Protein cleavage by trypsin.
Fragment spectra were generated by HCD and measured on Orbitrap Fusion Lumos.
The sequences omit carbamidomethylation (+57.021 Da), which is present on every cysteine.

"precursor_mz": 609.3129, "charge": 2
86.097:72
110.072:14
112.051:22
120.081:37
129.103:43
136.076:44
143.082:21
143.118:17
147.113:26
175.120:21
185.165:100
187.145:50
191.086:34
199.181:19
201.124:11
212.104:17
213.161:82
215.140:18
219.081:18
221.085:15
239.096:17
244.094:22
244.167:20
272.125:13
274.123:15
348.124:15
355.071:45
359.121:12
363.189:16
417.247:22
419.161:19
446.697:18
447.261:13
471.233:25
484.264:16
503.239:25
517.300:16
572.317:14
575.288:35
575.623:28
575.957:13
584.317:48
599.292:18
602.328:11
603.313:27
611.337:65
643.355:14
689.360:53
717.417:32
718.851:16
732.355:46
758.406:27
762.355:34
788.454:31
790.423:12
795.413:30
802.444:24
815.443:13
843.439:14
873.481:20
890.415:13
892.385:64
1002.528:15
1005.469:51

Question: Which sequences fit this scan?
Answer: VLLCEADGNVK
Confidence: high

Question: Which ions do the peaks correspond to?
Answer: 147.113: y1, 417.247: y4, 603.313: y6, 732.355: y7, 892.385: y8, 446.697: y8++, 1005.469: y9, 503.239: y9++, 213.161: b2, 129.103: y1-H2O, 185.165: a2, 86.097: L/I immonium
Another precursor seems to contribute: AGDDAAGLAISEK/2 at m/z 609.30, with 244.094: b3, 359.121: b4, 363.189: y3, 717.417: y7, 788.454: y8